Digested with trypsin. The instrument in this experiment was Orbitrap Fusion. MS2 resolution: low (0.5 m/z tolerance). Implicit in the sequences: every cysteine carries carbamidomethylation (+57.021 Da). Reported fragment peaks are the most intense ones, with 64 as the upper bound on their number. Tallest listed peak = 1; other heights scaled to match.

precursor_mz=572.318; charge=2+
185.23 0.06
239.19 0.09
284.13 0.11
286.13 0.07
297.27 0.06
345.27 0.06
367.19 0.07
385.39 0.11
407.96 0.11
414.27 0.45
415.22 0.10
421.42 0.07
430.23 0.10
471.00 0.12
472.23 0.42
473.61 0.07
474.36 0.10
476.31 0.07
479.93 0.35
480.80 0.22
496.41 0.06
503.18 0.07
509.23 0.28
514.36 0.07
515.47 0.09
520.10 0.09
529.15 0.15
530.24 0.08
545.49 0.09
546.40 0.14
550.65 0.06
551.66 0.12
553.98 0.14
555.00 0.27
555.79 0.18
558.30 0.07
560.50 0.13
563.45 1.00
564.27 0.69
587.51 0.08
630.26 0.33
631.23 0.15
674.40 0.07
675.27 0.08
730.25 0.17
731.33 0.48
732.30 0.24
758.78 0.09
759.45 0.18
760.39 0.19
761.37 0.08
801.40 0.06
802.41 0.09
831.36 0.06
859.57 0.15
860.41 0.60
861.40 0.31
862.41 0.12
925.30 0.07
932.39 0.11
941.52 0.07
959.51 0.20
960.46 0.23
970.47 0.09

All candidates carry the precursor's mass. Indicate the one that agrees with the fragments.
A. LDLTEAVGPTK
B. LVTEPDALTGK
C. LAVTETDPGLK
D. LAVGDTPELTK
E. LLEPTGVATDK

Best fit: C

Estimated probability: 0.99
Matched peaks:
b2: 185.23
b3: 284.13
b4-H2O: 367.19
b4: 385.39
y4: 414.27
y4 isotope: 415.22
b5-H2O: 496.41
b5: 514.36
y5: 529.15
parent-H2O(2+): 563.45
y6: 630.26
y6 isotope: 631.23
b7: 730.25
y7: 759.45
y8: 860.41
y8 isotope: 861.40
y9-H2O: 941.52
y9: 959.51